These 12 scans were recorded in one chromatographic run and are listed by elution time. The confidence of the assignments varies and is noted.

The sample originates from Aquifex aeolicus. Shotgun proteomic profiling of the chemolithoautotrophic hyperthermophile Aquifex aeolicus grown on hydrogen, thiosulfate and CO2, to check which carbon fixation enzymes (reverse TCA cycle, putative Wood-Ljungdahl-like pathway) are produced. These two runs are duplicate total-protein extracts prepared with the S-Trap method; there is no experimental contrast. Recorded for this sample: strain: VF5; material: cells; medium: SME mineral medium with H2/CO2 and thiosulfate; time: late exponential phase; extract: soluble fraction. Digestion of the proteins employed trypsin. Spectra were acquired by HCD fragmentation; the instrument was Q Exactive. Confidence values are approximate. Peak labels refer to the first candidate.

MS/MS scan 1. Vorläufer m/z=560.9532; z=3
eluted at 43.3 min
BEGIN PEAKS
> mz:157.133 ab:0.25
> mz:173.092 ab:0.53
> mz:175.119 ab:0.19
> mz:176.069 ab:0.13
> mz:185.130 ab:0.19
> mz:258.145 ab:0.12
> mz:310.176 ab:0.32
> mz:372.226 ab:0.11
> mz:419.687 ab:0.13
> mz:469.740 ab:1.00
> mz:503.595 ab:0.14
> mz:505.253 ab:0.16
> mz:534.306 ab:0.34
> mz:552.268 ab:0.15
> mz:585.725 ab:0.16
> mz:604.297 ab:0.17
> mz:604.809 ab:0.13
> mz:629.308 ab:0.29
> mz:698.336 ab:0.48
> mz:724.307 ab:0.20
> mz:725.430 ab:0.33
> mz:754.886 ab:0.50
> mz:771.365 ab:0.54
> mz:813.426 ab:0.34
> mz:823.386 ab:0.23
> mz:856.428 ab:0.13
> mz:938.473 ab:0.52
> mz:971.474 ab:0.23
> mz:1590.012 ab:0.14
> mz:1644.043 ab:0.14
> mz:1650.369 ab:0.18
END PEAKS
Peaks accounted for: 173.092 = b2, 175.119 = y1, 503.595 = y12+++, 534.306 = y4, 604.297 = y9++, 698.336 = y11++, 754.886 = y12++, 971.474 = y7
Top candidate: TAISTHVNH[+57.0215]EPYVR (long shot); or TAISTHVNHE[+57.0215]PYVR (long shot)
Observed mass: 1679.838 Da

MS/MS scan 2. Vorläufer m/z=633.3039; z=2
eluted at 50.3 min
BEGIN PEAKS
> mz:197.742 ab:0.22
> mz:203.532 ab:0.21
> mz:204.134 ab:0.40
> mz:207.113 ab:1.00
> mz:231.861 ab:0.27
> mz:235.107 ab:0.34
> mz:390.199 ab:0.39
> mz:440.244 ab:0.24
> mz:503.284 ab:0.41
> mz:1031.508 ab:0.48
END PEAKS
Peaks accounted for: 204.134 = y2, 207.113 = a2, 235.107 = b2, 390.199 = y3, 503.284 = y4, 1031.508 = y9
Top candidate: YAGNEVEIE[+57.0215]GK (toss-up)
Observed mass: 1264.593 Da

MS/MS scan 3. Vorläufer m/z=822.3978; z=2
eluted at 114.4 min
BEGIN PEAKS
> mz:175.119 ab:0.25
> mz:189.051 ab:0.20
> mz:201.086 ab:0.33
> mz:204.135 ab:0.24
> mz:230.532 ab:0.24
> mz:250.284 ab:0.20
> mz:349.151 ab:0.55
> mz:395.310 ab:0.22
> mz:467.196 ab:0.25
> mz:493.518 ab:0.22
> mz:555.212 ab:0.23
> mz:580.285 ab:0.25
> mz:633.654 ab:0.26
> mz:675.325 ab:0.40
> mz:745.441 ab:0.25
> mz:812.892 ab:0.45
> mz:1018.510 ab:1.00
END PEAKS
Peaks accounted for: 204.135 = y2, 349.151 = b3, 675.325 = y6, 812.892 = precursor-H2O++, 1018.510 = y9
Top candidate: QGYYITEINLEDGK as its M+1 isotope (toss-up)
Observed mass: 1642.781 Da (M+1 peak)

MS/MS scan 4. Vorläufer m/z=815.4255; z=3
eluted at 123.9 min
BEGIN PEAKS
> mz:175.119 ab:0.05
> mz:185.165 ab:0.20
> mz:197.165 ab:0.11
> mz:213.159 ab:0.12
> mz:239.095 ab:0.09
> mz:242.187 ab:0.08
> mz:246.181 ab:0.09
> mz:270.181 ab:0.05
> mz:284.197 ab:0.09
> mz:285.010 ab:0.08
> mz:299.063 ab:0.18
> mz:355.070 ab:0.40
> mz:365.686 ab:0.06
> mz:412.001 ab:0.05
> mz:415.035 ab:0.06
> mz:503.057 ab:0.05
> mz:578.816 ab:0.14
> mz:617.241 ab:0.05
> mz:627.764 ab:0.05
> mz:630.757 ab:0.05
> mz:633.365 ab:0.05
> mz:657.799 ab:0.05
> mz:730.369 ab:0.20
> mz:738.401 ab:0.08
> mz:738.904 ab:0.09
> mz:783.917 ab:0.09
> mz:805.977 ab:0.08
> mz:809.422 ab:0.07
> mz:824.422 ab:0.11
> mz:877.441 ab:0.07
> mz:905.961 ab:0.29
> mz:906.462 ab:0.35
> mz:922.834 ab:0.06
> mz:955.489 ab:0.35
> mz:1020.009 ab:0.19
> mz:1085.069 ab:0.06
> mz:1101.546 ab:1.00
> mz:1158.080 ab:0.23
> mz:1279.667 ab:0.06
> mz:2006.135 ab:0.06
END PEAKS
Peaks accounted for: 175.119 = y1, 242.187 = b2, 365.686 = y6++, 633.365 = b5, 730.369 = y6, 738.401 = y12++, 738.904 = y12++ isotope, 783.917 = b13++, 809.422 = precursor-NH3+++, 824.422 = y14++, 877.441 = y7, 905.961 = y15++, 906.462 = y15++ isotope, 955.489 = y16++, 1020.009 = y17++, 1101.546 = y18++, 1158.080 = y19++
Top candidate: KIYEVYGDRPFVVFPC[+57.0215]GIQR as its M+1 isotope (near certain)
Mods: carbamidomethylation on C16
Share of listed intensity explained: 60%
Observed mass: 2443.255 Da (M+1 peak)

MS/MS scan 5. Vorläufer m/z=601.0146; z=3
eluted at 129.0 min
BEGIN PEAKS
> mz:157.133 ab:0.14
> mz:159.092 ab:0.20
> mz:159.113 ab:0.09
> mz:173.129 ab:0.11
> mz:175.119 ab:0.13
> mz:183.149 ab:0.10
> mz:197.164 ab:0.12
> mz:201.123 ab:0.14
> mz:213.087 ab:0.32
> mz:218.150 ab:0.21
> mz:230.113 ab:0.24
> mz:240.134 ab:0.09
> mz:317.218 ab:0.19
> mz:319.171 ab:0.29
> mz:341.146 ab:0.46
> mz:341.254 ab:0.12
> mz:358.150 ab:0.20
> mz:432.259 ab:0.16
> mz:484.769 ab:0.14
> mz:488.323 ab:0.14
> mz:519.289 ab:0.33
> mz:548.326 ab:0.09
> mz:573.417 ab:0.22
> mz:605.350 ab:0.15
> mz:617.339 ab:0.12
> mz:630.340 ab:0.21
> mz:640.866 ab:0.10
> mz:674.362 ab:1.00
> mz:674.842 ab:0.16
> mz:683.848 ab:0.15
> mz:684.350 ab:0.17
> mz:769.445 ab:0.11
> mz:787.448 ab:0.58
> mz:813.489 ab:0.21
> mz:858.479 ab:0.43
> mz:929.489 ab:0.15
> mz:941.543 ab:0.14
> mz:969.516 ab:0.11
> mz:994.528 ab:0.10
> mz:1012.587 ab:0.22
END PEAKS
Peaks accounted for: 159.092 = imm(W), 159.113 = y3++, 201.123 = y2-NH3, 213.087 = int. PD, 218.150 = y2, 317.218 = y3, 341.146 = int. PDQ, 341.254 = b3, 358.150 = int. GNW, 488.323 = b4, 617.339 = y5, 674.362 = y6, 787.448 = y7, 813.489 = b7, 858.479 = y8, 941.543 = b8, 969.516 = y9-NH3, 1012.587 = b9
Top candidate: KIVFLPDQALGNWVAK as its M+2 isotope (near certain)
Mods: none
Share of listed intensity explained: 58%
Observed mass: 1800.022 Da (M+2 peak)

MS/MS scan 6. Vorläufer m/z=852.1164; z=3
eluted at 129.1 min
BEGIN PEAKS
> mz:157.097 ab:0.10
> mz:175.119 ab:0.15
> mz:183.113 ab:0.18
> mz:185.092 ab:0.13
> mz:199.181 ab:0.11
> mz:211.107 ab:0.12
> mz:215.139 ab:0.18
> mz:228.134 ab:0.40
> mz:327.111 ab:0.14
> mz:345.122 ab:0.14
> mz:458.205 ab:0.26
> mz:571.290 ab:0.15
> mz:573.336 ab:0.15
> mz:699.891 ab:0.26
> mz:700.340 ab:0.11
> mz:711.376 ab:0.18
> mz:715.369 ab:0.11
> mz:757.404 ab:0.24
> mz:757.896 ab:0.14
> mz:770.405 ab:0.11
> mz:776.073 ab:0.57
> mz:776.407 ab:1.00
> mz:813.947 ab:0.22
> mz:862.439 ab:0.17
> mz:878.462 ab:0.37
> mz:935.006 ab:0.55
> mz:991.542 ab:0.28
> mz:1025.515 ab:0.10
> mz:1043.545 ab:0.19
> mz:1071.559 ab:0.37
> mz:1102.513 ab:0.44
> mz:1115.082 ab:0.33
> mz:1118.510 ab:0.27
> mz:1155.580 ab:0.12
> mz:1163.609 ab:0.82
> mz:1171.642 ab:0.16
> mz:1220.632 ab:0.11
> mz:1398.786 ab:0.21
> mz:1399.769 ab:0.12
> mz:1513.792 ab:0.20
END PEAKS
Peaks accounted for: 157.097 = int. PS-CO, 175.119 = y1, 185.092 = int. PS, 211.107 = b2-NH3, 228.134 = b2, 327.111 = int. PSC[+57.0215]-H2O, 345.122 = int. PSC[+57.0215], 458.205 = int. PSC[+57.0215]L, 571.290 = int. PSC[+57.0215]LI, 573.336 = y5, 699.891 = y13++, 757.404 = y14++, 776.073 = y21+++, 776.407 = y21+++ isotope, 813.947 = y15++, 878.462 = y16++, 935.006 = y17++, 991.542 = y18++, 1043.545 = y9, 1071.559 = y19++, 1115.082 = y20++, 1155.580 = b10, 1163.609 = y21++, 1171.642 = y10, 1220.632 = y22++, 1398.786 = y13, 1513.792 = y14
Top candidate: INPSC[+57.0215]LIEIDGGIKENNIAEVVR as its M+1 isotope (near certain)
Mods: carbamidomethylation on C5
Share of listed intensity explained: 78%
Observed mass: 2553.327 Da (M+1 peak)

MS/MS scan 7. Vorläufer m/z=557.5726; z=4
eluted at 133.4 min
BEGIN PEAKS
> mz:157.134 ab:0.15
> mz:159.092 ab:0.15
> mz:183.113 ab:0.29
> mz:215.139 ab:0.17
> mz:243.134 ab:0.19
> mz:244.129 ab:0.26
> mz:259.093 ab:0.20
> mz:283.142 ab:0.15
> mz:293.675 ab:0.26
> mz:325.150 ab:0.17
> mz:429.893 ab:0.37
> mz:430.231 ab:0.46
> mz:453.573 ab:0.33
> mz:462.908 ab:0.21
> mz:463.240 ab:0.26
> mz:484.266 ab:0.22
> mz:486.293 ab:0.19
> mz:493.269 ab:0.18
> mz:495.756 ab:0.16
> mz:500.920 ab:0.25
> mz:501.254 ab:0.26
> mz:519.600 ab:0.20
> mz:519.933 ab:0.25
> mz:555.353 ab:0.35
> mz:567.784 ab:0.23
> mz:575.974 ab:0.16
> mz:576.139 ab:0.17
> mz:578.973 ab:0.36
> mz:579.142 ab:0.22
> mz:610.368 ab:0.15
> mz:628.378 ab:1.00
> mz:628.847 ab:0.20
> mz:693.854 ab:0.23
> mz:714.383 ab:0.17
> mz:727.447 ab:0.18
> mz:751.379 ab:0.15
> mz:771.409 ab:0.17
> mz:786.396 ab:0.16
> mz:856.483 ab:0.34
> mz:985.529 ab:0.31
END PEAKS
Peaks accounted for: 159.092 = imm(W), 486.293 = y4, 555.353 = b5, 628.847 = y10++
Top candidate: KIAEIINSVWDLKDIPLEK as its M+3 isotope (long shot)
Observed mass: 2226.261 Da (M+3 peak)

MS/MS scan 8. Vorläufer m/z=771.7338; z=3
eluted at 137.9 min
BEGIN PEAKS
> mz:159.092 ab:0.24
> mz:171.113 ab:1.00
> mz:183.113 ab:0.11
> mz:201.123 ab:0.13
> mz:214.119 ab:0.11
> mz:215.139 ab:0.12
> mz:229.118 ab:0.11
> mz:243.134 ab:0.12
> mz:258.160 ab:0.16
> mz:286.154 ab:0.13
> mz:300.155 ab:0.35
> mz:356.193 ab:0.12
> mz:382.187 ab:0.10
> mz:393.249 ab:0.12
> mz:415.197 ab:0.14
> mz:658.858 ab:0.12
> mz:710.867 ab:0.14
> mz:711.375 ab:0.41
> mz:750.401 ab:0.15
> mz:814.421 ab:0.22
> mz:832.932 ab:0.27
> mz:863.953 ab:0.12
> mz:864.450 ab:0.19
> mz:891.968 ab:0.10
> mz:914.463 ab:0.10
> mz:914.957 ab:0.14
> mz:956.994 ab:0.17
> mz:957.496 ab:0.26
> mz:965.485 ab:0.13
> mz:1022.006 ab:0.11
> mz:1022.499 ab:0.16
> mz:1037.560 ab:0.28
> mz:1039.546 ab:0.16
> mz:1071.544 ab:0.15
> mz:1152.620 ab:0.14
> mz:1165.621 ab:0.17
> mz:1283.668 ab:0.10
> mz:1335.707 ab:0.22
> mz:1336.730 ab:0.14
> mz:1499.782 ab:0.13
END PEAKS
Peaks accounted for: 171.113 = b2, 382.187 = int. PFH, 393.249 = y3, 710.867 = y11++, 711.375 = y11++ isotope, 832.932 = y13++, 914.463 = y14++, 914.957 = y14++ isotope, 1022.006 = y16++, 1022.499 = y16++ isotope, 1039.546 = y8, 1071.544 = y17++, 1152.620 = y9, 1283.668 = y10
Top candidate: VAVNTYPFHMIEEQFLFVK as its M+1 isotope (near certain)
Mods: none
Share of listed intensity explained: 42%
Observed mass: 2312.180 Da (M+1 peak)

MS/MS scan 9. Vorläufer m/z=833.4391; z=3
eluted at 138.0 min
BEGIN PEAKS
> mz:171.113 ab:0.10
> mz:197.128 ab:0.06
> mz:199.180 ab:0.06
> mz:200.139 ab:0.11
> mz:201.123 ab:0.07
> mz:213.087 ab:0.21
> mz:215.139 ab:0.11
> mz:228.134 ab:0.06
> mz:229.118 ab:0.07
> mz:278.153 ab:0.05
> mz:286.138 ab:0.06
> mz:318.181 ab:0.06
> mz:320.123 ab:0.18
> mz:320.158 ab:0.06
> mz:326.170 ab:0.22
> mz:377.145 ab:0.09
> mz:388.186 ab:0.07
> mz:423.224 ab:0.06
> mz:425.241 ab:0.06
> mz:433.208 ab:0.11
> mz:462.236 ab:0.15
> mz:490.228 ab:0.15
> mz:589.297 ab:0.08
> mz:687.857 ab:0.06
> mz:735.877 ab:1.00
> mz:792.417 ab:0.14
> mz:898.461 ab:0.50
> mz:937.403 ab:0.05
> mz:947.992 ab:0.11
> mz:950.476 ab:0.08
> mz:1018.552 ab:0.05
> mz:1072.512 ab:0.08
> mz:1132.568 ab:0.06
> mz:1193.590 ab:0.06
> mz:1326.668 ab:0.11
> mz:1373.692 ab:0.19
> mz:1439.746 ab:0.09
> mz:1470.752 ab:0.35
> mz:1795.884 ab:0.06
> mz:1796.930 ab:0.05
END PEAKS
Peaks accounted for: 171.113 = b2, 197.128 = int. VP, 200.139 = int. KA, 201.123 = int. ID-CO, 213.087 = int. PD, 229.118 = int. ID, 278.153 = y2, 286.138 = b3, 318.181 = int. GFI, 320.123 = int. DGF, 326.170 = int. PDL, 423.224 = int. PDLP, 425.241 = int. IVPD, 433.208 = int. IDGF, 462.236 = a5, 490.228 = b5, 735.877 = y13++, 792.417 = y14++, 898.461 = y16++, 947.992 = y17++, 1018.552 = y9, 1373.692 = y12, 1470.752 = y13, 1795.884 = y16
Top candidate: GIDGFIVPDLPPEEAEELKAVMK as its M+1 isotope (very likely)
Mods: none
Share of listed intensity explained: 78%
Observed mass: 2497.295 Da (M+1 peak)

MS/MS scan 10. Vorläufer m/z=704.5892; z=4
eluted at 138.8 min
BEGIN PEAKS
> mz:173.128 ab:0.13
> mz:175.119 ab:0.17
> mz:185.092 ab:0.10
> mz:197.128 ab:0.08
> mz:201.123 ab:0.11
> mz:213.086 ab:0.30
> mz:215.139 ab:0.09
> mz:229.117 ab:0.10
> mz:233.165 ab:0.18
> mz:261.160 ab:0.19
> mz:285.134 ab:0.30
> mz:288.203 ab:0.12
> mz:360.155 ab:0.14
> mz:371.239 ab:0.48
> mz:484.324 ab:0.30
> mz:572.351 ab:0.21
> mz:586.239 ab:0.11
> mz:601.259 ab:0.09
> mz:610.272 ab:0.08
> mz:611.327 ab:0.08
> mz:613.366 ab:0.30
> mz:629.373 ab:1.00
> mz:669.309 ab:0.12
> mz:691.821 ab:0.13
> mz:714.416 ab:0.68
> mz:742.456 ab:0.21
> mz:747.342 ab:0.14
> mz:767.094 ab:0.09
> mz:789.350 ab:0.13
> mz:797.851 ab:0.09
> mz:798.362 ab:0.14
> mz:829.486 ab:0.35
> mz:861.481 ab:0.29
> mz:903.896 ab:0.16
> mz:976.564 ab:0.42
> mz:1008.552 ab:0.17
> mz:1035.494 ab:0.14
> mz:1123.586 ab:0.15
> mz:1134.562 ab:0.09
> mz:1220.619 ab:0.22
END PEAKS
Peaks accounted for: 175.119 = y1, 185.092 = int. PD-CO, 197.128 = int. PV, 213.086 = int. PD, 285.134 = b2, 360.155 = int. PDF, 371.239 = y3, 484.324 = y4, 586.239 = b4, 601.259 = b10-NH3++, 613.366 = y5, 714.416 = y6, 789.350 = b13-NH3++, 797.851 = b13++, 861.481 = y7, 903.896 = b15++, 1008.552 = y8, 1123.586 = y9, 1220.619 = y10
Top candidate: HFWDKENGGFFQTPDFFTEIPVR as its M+1 isotope (near certain)
Mods: none
Share of listed intensity explained: 51%
Observed mass: 2814.328 Da (M+1 peak)

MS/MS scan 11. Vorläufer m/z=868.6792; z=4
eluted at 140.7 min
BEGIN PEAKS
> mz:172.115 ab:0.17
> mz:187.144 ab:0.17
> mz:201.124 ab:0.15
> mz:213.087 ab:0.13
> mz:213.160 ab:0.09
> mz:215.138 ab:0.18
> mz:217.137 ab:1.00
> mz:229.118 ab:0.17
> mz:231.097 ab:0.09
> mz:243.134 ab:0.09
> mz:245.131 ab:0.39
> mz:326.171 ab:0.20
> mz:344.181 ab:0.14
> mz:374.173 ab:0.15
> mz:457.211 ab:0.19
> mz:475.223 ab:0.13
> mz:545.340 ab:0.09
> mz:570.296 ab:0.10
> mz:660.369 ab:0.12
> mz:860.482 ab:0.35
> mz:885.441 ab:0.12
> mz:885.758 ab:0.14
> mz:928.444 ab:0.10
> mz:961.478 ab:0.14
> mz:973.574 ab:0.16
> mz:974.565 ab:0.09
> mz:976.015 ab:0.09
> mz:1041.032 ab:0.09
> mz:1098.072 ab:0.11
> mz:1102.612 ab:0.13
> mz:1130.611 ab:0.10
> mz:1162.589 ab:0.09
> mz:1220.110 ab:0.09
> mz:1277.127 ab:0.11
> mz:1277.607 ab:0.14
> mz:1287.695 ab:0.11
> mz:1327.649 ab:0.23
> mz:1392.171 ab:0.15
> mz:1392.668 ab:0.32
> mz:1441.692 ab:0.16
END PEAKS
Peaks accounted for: 187.144 = int. TI-CO, 201.124 = int. IS, 213.087 = int. ET-H2O, 213.160 = int. IV, 215.138 = int. TI, 217.137 = a2, 229.118 = int. VE, 231.097 = int. ET, 243.134 = int. IE, 245.131 = b2, 326.171 = int. IET-H2O, 344.181 = int. IET, 374.173 = b3, 457.211 = b4-H2O, 475.223 = b4, 545.340 = y4, 570.296 = b5-H2O, 660.369 = y5, 860.482 = y7, 885.441 = y22+++, 928.444 = y23+++, 961.478 = y24+++, 973.574 = y8, 1041.032 = y17++, 1102.612 = y9, 1277.127 = y21++, 1287.695 = y11, 1327.649 = y22++, 1392.171 = y23++, 1392.668 = y23++ isotope, 1441.692 = y24++
Top candidate: MIETIVETDDELMEKYLEGQEISIDELRK as its M+2 isotope (near certain)
Mods: none
Share of listed intensity explained: 85%
Observed mass: 3470.688 Da (M+2 peak)

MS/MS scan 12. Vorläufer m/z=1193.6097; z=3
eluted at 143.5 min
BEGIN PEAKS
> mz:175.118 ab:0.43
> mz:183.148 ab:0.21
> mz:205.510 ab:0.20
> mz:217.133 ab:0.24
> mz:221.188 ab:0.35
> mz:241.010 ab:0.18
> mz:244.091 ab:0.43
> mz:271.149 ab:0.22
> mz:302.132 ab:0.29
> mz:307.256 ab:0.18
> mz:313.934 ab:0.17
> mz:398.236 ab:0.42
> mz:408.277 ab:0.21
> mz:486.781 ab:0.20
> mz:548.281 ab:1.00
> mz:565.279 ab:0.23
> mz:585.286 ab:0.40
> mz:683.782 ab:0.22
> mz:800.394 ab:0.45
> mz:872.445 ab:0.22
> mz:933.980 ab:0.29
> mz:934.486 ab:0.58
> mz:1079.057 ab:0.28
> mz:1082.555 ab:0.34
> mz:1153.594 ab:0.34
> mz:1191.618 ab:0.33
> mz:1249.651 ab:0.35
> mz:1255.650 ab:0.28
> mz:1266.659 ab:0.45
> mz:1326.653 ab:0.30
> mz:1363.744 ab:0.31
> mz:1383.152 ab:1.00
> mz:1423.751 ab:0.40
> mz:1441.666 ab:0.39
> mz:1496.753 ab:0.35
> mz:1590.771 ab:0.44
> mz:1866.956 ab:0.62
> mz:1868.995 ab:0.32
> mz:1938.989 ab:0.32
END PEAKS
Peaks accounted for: 175.118 = y1, 244.091 = b3, 548.281 = y4, 585.286 = b6, 933.980 = y16++, 934.486 = y16++ isotope, 1082.555 = y9, 1153.594 = y10, 1249.651 = y11-NH3, 1266.659 = y11, 1496.753 = y26++, 1866.956 = y16
Top candidate: AGDIEVFDSFINLAFAPEFNIIAGSYKVPFER as its M+2 isotope (toss-up)
Observed mass: 3577.807 Da (M+2 peak)